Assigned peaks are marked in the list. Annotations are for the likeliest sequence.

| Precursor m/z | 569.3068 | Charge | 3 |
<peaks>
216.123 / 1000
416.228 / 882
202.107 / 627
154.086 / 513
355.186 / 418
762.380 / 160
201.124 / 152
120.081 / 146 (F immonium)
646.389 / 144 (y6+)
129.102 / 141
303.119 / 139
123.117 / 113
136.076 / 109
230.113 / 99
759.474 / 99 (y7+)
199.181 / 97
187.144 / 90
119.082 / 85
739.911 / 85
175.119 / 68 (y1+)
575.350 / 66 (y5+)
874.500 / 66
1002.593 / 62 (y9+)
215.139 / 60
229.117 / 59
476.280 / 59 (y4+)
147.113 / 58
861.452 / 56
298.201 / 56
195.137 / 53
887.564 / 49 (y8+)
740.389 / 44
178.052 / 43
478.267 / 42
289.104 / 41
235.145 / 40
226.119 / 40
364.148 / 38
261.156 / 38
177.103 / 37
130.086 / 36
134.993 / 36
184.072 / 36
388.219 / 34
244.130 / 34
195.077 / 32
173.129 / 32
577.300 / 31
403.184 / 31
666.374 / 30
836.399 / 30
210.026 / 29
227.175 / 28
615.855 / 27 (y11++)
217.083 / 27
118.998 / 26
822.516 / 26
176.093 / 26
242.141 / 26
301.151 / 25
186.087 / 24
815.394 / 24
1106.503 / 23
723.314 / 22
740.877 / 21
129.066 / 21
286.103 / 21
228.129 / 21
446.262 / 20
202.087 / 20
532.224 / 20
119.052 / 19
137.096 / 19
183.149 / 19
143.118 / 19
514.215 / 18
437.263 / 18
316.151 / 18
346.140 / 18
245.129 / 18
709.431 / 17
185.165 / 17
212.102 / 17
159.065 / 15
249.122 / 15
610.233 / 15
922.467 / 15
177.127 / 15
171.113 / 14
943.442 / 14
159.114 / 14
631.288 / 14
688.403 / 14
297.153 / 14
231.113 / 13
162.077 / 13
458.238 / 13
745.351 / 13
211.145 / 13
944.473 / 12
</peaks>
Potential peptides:
  [Acetyl]-AQFSDIDKLAVSTLR: 90%
PTMs: acetylation on the N-terminus
Calculated monoisotopic mass: 1704.9046 Da
Mass error: -3.6 ppm
Matched intensity: 10%
Bonds covered: 8 of 14
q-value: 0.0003
From protein: Transketolase 2 (TKL2, P33315)
Protein positions: 2-16
Species: Saccharomyces cerevisiae
Measured neutral mass: 1704.899 Da
Order taken from the database: A1-S4, D5-I6, S12-L14

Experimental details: The study covers Chlamydomonas reinhardtii and Saccharomyces cerevisiae. Recorded for this sample: material: cell lysate; medium: full medium with 2% glucose; extract: GFP-Trap co-immunoprecipitation, on-bead tryptic digest. Digestion was done with trypsin. The mass spectrometer used for acquisition was Q Exactive HF. Fragments with a clear isotope pattern were recalculated as singly charged ions.